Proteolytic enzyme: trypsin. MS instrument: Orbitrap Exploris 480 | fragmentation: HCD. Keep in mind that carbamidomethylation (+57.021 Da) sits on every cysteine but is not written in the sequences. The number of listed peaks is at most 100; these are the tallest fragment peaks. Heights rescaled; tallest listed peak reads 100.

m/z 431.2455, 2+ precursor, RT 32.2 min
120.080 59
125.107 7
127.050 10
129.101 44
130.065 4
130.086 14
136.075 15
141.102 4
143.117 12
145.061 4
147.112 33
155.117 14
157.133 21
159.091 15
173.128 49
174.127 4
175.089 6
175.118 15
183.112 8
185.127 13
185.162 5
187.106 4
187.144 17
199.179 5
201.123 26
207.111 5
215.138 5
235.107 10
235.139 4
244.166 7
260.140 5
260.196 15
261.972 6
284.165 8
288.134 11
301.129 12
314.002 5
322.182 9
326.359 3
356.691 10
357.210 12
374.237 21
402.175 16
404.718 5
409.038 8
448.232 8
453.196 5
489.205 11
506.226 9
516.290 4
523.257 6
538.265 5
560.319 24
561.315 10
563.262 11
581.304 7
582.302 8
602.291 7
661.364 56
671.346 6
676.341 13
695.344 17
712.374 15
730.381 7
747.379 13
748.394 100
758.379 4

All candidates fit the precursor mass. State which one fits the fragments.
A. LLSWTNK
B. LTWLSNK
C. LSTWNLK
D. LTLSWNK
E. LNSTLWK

The answer is C, LSTWNLK.

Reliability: 0.99
Annotated peaks:
m/z 129.101: y_1-H2O+
m/z 130.086: y_1-NH3+
m/z 147.112: y_1+
m/z 159.091: imm W
m/z 173.128: a_2+
m/z 183.112: b_2-H2O+
m/z 201.123: b_2+
m/z 260.140: internal TW-CO
m/z 260.196: y_2+
m/z 288.134: internal TW
m/z 301.129: internal WN
m/z 322.182: y_5-H2O++
m/z 357.210: y_3-NH3+
m/z 374.237: y_3+
m/z 402.175: internal TWN
m/z 489.205: internal STWN
m/z 560.319: y_4+
m/z 602.291: b_5+
m/z 661.364: y_5+
m/z 730.381: y_6-H2O+
m/z 748.394: y_6+